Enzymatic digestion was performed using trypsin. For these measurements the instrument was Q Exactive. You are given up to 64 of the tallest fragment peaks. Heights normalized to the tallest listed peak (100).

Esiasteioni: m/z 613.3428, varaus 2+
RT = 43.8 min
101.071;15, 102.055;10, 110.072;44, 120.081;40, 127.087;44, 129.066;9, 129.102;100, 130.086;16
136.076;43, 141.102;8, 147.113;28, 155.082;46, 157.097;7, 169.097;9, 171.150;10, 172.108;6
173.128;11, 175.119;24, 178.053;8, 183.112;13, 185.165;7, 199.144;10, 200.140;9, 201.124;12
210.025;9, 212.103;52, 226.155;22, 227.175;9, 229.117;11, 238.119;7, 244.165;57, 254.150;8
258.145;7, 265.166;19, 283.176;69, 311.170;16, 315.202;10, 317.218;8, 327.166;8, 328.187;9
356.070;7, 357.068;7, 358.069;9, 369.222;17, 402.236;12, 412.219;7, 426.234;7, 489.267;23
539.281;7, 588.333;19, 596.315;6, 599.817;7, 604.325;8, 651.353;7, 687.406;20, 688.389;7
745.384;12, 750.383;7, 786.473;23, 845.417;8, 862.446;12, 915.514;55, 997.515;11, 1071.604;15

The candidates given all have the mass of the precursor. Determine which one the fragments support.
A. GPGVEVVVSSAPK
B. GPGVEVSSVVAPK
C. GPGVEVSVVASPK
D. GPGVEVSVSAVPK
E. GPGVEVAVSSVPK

A = GPGVEVVVSSAPK. Matching the b and y ions to the spectrum gives 14 for A, 11 for B, 11 for C, 10 for D and 10 for E.

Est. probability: 99%
Fragment matches:
129.102: y1-H2O+
283.176: a4+
244.165: y2+
915.514: y9+
212.103: b3+
155.082: b2+
127.087: a2+
147.113: y1+
489.267: y5+
786.473: y8+
226.155: y2-H2O+
687.406: y7+
588.333: y6+
130.086: y1-NH3+
311.170: b4+
1071.604: y11+
402.236: y4+
102.055: imm E
315.202: y3+
328.187: int(VEV)
254.150: int(PGV)
539.281: b6+